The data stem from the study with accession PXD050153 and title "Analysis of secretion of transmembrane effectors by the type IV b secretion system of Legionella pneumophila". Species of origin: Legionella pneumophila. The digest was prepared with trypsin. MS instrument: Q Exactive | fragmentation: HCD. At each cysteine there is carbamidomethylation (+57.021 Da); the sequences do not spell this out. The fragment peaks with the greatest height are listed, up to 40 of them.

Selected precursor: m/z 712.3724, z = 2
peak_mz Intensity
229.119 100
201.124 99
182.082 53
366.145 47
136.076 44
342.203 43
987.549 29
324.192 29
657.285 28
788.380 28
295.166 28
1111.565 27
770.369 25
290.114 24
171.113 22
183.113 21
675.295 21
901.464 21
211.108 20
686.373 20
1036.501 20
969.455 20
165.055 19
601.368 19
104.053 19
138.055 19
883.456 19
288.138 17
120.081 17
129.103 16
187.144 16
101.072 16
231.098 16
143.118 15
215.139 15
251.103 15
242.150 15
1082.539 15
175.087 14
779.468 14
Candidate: EVILSKDENTLY 90%
Modified residues: none | Chemical formula: C63H102N14O23 | Calculated mass: 1422.7242 Da | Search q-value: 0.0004 | Neutral mass: 1422.730 Da | Residues whose order the peaks leave open: E1-V2, S5-T10
Peak assignments: {"Y immonium": 136.076, "y1": 182.082, "int TL-CO": 187.144, "a2": 201.124, "b2-H2O": 211.108, "int TL": 215.139, "b2": 229.119, "y2": 295.166, "b3-H2O": 324.192, "b3": 342.203, "y8": 969.455, "y9": 1082.539, "b10-H2O": 1111.565}